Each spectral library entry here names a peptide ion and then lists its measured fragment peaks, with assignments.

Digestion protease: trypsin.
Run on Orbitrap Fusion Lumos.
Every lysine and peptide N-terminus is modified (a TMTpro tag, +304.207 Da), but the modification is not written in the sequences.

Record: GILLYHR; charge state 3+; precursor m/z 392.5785
110.071 7 = immonium H / 136.075 11 = immonium Y / 149.023 14 / 175.119 26 = y1 / 226.816 5 / 226.831 2 / 238.124 5 = y3^2 / 252.145 6
277.140 3 / 278.124 2 / 284.102 3 / 294.167 3 = y2-18 / 294.665 3 = y4^2 / 295.151 11 = y2-17 / 301.129 9 = YH internal / 305.214 5 = intact tag
312.177 24 = y2 / 334.241 4 = a1 / 361.233 3 / 362.235 78 = b1 / 379.262 2 / 414.213 4 = LYH internal / 440.202 2 / 447.324 37 = a2
458.213 7 = y3-17 / 474.315 3 / 475.241 69 = y3 / 475.319 100 = b2 / 508.342 1 / 560.408 7 = a3 / 571.297 4 = y4-17 / 587.401 2
588.323 47 = y4 / 588.402 41 = b3 / 598.303 1 / 673.493 1 = a4 / 701.407 11 = y5 / 701.486 5 = b4 / 745.318 1 / 871.514 1
Estimated confidence: 99%